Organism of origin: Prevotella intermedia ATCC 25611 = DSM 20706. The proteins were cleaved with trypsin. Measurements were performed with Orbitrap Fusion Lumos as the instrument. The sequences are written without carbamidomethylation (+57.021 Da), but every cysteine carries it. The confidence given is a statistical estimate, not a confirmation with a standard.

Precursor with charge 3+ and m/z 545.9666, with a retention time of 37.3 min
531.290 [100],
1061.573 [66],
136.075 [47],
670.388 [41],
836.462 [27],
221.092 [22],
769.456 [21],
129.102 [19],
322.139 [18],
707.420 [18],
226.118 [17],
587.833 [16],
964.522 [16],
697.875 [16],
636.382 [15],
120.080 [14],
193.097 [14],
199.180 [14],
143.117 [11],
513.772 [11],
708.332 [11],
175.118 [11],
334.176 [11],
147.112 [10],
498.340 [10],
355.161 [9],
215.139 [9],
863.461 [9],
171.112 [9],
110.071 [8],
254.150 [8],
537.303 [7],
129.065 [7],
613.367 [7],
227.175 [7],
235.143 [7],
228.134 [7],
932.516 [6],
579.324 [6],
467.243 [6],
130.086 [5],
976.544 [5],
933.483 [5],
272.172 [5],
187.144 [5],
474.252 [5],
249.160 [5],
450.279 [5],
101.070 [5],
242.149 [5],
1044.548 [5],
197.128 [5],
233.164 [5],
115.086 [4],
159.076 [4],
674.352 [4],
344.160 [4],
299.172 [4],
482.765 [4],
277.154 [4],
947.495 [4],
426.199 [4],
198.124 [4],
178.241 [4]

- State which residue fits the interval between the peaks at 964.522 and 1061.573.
  The distance between the peaks is 97.051, which fits the residue mass of proline (P), 97.053.

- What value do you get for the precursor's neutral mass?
  First m/z − 1.00728, then × 3: 1634.878 Da.

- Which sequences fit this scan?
  #1 AGIGYLPQEASVFRK	99%

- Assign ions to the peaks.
  101.070	a2
120.080	Imm-F
129.065	b2
129.102	y1-H2O
130.086	y1-NH3
136.075	Imm-Y
143.117	internal GI-CO
147.112	y1
171.112	internal GI
193.097	internal GY-CO
198.124	internal PQ-CO
221.092	internal GY
226.118	internal PQ
228.134	internal GIG
242.149	b3
249.160	internal YL-CO
277.154	internal YL
299.172	b4
334.176	internal IGY
355.161	internal PQE
426.199	internal PQEA
450.279	y3
474.252	y8-NH3++
482.765	y8++
531.290	y9++
579.324	y10-NH3++
587.833	y10++
636.382	y5
697.875	y12++
707.420	y6
836.462	y7
947.495	y8-NH3
964.522	y8
1044.548	y9-NH3
1061.573	y9
Likely also present: TGYVGDIIPR, charge 2, m/z 545.80; its peaks: b2 159.076, y1 175.118, y2 272.172, b3 322.139, y4 498.340, y5 613.367, y6 670.388, y7 769.456, y8 932.516